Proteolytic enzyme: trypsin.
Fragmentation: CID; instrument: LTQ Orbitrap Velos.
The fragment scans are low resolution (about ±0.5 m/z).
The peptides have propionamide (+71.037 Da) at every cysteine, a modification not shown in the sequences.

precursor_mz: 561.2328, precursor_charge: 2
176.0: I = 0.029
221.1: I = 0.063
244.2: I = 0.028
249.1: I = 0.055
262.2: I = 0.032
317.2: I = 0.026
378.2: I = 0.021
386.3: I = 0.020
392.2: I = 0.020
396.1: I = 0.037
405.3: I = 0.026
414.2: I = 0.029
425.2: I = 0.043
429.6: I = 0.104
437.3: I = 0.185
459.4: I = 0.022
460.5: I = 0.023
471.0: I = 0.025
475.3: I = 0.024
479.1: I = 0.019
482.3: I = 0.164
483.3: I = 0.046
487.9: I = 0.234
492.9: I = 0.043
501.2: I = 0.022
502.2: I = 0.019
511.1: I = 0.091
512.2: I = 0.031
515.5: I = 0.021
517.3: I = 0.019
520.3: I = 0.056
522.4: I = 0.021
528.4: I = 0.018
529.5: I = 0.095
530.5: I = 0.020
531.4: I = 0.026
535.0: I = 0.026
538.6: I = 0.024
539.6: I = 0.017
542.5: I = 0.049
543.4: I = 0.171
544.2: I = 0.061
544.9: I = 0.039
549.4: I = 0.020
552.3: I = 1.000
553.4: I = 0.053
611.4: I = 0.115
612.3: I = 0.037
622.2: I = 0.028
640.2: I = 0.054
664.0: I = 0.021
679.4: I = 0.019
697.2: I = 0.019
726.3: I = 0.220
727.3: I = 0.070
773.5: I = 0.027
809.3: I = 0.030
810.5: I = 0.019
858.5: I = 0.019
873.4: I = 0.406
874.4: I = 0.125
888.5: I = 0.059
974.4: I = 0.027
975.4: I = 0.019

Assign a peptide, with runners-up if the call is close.
FTM(ox)DEGYSR, 0.99

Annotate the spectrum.
552.3 [parent-H2O++] | 873.4 [y7] | 487.9 [y8++] | 726.3 [y6] | 437.3 [y7++] | 482.3 [y4] | 874.4 [y7 iso1] | 611.4 [y5] | 511.1 [b4] | 727.3 [y6 iso1] | 221.1 [a2] | 249.1 [b2] | 640.2 [b5] | 425.2 [y3] | 262.2 [y2] | 512.2 [b4 iso1] | 622.2 [b5-H2O] | 244.2 [y2-H2O] | 974.4 [y8] | 378.2 [b3-H2O] | 975.4 [y8 iso1]

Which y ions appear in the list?
y2, y3, y4, y5, y6, y7 and y8.

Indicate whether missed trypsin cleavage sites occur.
The peptide contains none.

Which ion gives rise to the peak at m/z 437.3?
The signal at m/z 437.3 corresponds to y7++, namely the last 7 residues (MDEGYSR), charge 2+.

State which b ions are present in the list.
b2, b4 and b5.